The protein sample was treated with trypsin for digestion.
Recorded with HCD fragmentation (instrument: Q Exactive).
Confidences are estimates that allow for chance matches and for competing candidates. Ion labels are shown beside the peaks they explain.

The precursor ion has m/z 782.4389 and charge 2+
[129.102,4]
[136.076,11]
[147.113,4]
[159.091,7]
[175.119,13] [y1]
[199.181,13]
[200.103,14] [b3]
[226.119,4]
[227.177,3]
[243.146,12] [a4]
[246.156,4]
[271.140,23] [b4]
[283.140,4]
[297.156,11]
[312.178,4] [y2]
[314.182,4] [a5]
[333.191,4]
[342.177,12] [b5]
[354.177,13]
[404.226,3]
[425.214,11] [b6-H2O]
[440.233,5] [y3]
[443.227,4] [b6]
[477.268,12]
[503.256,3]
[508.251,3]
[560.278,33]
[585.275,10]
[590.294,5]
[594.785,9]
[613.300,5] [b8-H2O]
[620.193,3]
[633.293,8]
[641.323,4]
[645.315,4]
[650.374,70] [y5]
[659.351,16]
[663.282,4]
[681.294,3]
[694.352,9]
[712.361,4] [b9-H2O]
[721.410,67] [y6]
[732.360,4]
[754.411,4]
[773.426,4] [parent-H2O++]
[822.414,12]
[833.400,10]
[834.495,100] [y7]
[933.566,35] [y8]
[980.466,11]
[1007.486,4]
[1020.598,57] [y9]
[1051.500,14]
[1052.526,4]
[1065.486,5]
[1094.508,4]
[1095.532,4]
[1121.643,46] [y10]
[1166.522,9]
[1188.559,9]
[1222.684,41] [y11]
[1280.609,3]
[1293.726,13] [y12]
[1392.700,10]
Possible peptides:
1. AAGAATTSVIAPLQHR, 90%
Chemical formula: C67H114N22O21
Precursor error: +6.6 ppm
Bond coverage: 12 of 15
Probable co-eluting peptide: FGATHAFADAESAAAK (2+), giving y1 (147.113), b6 (585.275), y9 (833.400), y10 (980.466), y11 (1051.500), y12 (1188.559)